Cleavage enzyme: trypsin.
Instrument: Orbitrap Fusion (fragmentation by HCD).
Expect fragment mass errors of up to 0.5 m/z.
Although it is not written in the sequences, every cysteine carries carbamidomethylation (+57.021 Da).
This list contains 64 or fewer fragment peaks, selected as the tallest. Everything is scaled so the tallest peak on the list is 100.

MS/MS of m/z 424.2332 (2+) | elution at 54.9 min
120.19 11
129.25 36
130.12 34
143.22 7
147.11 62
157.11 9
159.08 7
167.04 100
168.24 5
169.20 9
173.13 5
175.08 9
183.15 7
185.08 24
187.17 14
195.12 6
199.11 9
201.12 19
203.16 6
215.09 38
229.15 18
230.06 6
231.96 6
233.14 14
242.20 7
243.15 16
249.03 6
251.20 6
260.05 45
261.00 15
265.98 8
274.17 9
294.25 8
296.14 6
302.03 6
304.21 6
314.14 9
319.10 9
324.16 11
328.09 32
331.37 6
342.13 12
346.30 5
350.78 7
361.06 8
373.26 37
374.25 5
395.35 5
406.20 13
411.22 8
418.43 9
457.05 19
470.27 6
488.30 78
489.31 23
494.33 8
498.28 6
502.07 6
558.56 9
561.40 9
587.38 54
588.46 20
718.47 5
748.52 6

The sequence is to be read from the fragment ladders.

The precursor has m/z 424.2332 and charge 2+, which gives a neutral mass of 846.452 Da.

The y ladder begins at 19.018 (water plus a proton) and is read from the C-terminus:
y1 147.11: +128.09 = K/Q
y2 260.05: +112.94 = L/I
y3 373.26: +113.21 = L/I
y4 488.30: +115.04 = D
y5 587.38: +99.08 = V
y6 718.47: +131.09 = M
From the last y ion up to MH+: 128.99 = E

Matched peptide: EMVDLLK. Calculated mass: 846.452 Da. The steps do not tell L from I or K from Q, so the letters chosen there are not shown by the ladders.

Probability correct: 0.99
Ions assigned: 488.30 is y4; 147.11 is y1; 587.38 is y5; 260.05 is y2; 373.26 is y3; 489.31 is y4 iso1; 588.46 is y5 iso1; 243.15 is y2-17 or b2-18; 233.14 is a2; 342.13 is b3-18; 294.25 is y5^2; 242.20 is y2-18; 470.27 is y4-18; 718.47 is y6; 374.25 is y3 iso1